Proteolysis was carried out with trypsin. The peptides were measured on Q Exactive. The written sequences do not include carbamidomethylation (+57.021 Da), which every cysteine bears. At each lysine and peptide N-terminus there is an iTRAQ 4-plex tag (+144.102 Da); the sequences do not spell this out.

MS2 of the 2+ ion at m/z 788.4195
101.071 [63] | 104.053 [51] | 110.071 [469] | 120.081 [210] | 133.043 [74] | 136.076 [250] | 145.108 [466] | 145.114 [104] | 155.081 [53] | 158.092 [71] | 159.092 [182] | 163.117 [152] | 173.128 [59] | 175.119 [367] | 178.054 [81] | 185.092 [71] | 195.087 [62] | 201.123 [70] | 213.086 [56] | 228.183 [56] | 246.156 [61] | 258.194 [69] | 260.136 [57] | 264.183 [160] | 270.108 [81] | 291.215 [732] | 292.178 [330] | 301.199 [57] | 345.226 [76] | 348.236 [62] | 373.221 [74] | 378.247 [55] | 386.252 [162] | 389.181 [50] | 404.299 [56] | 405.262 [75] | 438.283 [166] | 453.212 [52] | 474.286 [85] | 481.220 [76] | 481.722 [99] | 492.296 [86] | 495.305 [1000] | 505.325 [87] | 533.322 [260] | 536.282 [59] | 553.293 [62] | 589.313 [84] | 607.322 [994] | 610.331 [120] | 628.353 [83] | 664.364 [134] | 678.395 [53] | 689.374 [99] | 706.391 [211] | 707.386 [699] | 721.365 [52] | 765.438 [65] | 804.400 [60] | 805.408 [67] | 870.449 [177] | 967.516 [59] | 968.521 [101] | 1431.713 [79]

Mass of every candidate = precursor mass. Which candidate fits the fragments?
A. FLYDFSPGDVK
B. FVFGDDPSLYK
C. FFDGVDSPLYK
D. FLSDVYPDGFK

D: FLSDVYPDGFK. b and y ions with a match: 3 for A, 2 for B, 2 for C and 11 for D.

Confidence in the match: 99%
Fragment annotation: 495.305 [y3], 607.322 [b4], 291.215 [y1], 707.386 [y5], 145.108 [cleaved tag], 292.178 [b1], 136.076 [imm. Y], 706.391 [b5], 120.081 [imm. F], 870.449 [y6], 438.283 [y2], 264.183 [a1], 610.331 [y4], 689.374 [y5-H2O], 492.296 [b3], 474.286 [b3-H2O], 589.313 [b4-H2O], 270.108 [internal-PDG], 405.262 [b2], 185.092 [internal-PD-CO], 201.123 [internal-LS], 173.128 [internal-LS-CO], 213.086 [internal-PD], 678.395 [a5]